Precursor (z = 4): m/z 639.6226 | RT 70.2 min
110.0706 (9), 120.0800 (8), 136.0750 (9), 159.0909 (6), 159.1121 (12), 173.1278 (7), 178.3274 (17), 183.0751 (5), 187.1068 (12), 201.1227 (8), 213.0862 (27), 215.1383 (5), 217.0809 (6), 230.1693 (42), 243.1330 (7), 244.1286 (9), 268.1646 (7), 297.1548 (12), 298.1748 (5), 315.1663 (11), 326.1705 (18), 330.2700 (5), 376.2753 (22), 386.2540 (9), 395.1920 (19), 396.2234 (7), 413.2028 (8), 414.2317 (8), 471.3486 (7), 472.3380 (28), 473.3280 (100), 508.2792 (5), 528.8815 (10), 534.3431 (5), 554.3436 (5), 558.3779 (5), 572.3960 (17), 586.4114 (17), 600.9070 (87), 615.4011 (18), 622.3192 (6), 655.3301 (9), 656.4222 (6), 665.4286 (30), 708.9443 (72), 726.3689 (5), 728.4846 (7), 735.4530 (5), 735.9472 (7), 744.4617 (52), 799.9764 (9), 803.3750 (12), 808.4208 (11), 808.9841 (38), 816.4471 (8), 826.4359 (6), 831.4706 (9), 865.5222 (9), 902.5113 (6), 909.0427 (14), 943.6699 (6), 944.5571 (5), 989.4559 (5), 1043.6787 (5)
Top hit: VSVGAPDLSLEASEGSIK[TMT6plex]LPK[TMT6plex], secure, 99%
PTMs: a TMT 6/10/11-plex tag on K18 and a TMT 6/10/11-plex tag on K21 | Elemental formula: C108[13C]8H197N25[15N]2O36 | Matched intensity: 81% | Cleavages seen: 15 of 20 | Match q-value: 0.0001 | Species: Homo sapiens | Stretches of unproven order: V1-S2, V3-A5, P6-L8
Assignments:
473.3280  y2
600.9070  y7(2+)
708.9443  y9(2+)
744.4617  y10(2+)
230.1693  intact tag
808.9841  y11(2+)
665.4286  y8(2+)
472.3380  y4(2+)
213.0862  int PD
376.2753  y1
326.1705  int PDL
615.4011  int GSIK[TMT6plex]
572.3960  y6(2+)
586.4114  y3
909.0427  y13(2+)
159.1121  a2
187.1068  b2
315.1663  int SVGA
808.4208  b9-18
528.8815  y5(2+)
799.9764  y11-18(2+)
865.5222  y12(2+)
655.3301  int PDLSLE
244.1286  int SVG
413.2028  int PDLS
201.1227  int LS
414.2317  b5
173.1278  int LS-28
268.1646  b3-18
735.9472  y10-17(2+)
471.3486  int IK[TMT6plex]
396.2234  b5-18
243.1330  int LE
656.4222  y8-18(2+)
217.0809  int SE
826.4359  b9
943.6699  y4
735.4530  y10-18(2+)
558.3779  int SIK[TMT6plex]
215.1383  int LE-28

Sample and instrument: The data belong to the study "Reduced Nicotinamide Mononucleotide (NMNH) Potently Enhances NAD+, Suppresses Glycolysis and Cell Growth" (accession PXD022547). Sample: Homo sapiens. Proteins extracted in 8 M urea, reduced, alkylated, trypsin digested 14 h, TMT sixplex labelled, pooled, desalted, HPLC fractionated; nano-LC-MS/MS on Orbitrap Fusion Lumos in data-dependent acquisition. Conditions of this sample: material: cultured cells. Peptides were produced with trypsin as the protease. Instrument: Orbitrap Fusion Lumos; fragmentation: HCD.